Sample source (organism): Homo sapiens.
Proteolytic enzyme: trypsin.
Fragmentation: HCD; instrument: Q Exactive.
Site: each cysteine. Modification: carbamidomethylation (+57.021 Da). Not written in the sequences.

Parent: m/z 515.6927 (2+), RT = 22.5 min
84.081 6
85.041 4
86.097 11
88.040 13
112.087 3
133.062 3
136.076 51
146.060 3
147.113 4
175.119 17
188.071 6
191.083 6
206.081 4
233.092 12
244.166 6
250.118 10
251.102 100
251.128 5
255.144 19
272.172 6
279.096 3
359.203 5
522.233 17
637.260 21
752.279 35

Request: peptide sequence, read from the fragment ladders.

The precursor m/z of 515.6927 at charge 2+ translates to a neutral mass of 1029.371 Da.

y series, C-terminal end first, starting from the mass of water plus a proton (19.018):
y1 175.119: +156.101 = R
y2 272.172: +97.053 = P
y3 359.203: +87.031 = S
y4 522.233: +163.030 = M(+31.99)
y5 637.260: +115.027 = D
y6 752.279: +115.019 = D
Difference between MH+ and the last y ion: 278.10 = possibly D + Y, or F + M (order not shown)

These singly charged ions give only part of the sequence: [278.10]DDM[+31.9898]SPR.

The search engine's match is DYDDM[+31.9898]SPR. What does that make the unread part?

- DY: calculated 278.090, observed 278.10
Calculated mass 1029.371 Da; observed 1029.371 Da.

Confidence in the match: 0.90
Explained peaks: a1 at 88.040 | imm. R-NH3 at 112.087 | imm. Y at 136.076 | y1 at 175.119 | a2 at 251.102 | y2-NH3 at 255.144 | y2 at 272.172 | b2 at 279.096 | y3 at 359.203 | y4 at 522.233 | y5 at 637.260 | y6 at 752.279